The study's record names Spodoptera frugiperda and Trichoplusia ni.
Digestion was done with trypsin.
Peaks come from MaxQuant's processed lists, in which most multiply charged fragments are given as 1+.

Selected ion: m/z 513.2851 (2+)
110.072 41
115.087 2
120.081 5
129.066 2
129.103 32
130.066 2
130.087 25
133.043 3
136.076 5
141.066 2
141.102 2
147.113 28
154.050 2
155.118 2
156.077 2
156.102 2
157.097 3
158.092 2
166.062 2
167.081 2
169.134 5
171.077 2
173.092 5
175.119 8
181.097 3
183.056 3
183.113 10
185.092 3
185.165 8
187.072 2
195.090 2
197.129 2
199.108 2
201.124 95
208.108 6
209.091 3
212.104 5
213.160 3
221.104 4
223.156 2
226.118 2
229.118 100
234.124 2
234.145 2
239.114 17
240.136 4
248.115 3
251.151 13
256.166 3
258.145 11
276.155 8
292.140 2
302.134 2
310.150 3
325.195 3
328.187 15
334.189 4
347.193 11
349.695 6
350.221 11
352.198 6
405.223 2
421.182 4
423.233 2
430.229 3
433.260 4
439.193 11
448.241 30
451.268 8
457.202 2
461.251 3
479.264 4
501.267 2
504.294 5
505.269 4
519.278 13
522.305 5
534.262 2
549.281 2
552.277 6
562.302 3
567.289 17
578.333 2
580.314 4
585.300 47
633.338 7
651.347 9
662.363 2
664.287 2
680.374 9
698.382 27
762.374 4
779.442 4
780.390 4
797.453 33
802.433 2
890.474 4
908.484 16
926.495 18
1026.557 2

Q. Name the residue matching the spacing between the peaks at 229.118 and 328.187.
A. Subtraction gives 99.069, which matches the residue mass of valine (V) (99.068).

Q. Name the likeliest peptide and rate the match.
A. VEVLHTAEK
P(correct): 99%

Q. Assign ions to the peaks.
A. 110.072 imm H, 129.103 y(1)-H2O, 130.087 y(1)-NH3, 147.113 y(1), 173.092 internal-TA, 185.165 internal-VL-CO, 201.124 a(2), 213.160 internal-VL, 221.104 internal-HT-H2O, 223.156 internal-LH-CO, 229.118 b(2), 239.114 internal-HT, 251.151 internal-LH, 258.145 y(2)-H2O, 276.155 y(2), 292.140 internal-HTA-H2O, 302.134 internal-TAE, 310.150 internal-HTA, 328.187 b(3), 334.189 internal-LHT-H2O, 347.193 y(3), 349.695 y(6)^2+, 350.221 internal-VLH, 352.198 internal-LHT, 423.233 internal-LHTA, 430.229 y(4)-H2O, 439.193 internal-HTAE, 448.241 y(4), 451.268 internal-VLHT, 479.264 internal-EVLH, 567.289 y(5)-H2O, 578.333 b(5), 585.300 y(5), 680.374 y(6)-H2O, 698.382 y(6), 779.442 y(7)-H2O, 797.453 y(7), 908.484 y(8)-H2O, 926.495 y(8)

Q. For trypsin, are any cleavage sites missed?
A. Missed cleavages: none.

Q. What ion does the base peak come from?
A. m/z 229.118 corresponds to b(2), i.e. the first 2 residues (VE), charge 1+.